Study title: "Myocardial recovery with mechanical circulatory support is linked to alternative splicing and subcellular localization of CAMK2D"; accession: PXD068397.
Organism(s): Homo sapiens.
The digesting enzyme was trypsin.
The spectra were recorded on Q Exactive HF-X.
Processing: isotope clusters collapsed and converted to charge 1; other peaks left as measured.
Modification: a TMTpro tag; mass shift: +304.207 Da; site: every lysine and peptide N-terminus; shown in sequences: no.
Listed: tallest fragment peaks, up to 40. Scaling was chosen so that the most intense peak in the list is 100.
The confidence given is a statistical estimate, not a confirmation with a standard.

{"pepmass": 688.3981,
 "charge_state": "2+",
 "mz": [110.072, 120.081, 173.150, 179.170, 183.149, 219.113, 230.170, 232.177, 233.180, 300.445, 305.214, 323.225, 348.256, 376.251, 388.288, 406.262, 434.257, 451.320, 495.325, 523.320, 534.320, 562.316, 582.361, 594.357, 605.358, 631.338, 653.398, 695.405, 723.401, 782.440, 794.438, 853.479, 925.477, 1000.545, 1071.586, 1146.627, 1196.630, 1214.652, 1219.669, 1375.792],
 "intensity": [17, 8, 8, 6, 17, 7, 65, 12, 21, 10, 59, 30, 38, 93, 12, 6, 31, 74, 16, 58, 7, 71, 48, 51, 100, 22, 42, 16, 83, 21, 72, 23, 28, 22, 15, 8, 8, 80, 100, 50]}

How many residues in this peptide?
Length: 7 residues.

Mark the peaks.
* 120.081 = imm(F)
* 219.113 = int(FA)
* 305.214 = intact tag
* 348.256 = a1
* 376.251 = b1
* 451.320 = y1
* 495.325 = a2
* 523.320 = b2
* 582.361 = y2
* 594.357 = b3
* 653.398 = y3
* 695.405 = a4
* 723.401 = b4
* 782.440 = y4
* 794.438 = b5
* 853.479 = y5
* 925.477 = b6
* 1000.545 = y6
* 1375.792 = p

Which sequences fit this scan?
AFAEAMK
Confidence in the match: secure
Alternative assignments: none found

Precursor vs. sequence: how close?
Computed m/z 688.3986, giving -0.7 ppm error.

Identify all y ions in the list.
y1, y2, y3, y4, y5 and y6.